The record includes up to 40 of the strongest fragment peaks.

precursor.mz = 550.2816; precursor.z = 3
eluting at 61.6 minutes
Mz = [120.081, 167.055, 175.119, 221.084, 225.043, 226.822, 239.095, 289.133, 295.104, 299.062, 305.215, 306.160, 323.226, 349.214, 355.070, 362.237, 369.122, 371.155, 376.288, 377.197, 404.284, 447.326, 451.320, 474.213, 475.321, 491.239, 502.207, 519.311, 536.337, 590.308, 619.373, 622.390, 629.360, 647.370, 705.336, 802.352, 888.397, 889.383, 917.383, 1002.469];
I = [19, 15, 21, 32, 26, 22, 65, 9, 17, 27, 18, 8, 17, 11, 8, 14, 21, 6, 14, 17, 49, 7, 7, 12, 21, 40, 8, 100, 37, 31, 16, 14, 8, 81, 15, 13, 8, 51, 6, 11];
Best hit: [TMTpro]-VDQLSN[Ammonia-loss]DVNAMR
Assignment confidence: 75%
Alternative assignments: none of these (prob. 25%)
Neutral mass: 1647.823 Da
Assignments: 519.311 = b2 | 647.370 = b3 | 889.383 = y8 | 404.284 = b1 | 491.239 = y4 | 590.308 = y5 | 175.119 = y1 | 305.215 = whole tag | 377.197 = y3 | 619.373 = a3 | 705.336 = y6 | 376.288 = a1 | 802.352 = y7 | 474.213 = y4-NH3 | 1002.469 = y9 | 289.133 = y2-NH3 | 629.360 = b3-H2O | 306.160 = y2

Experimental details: Enzyme: trypsin. Mass spectrometer: Orbitrap Fusion Lumos.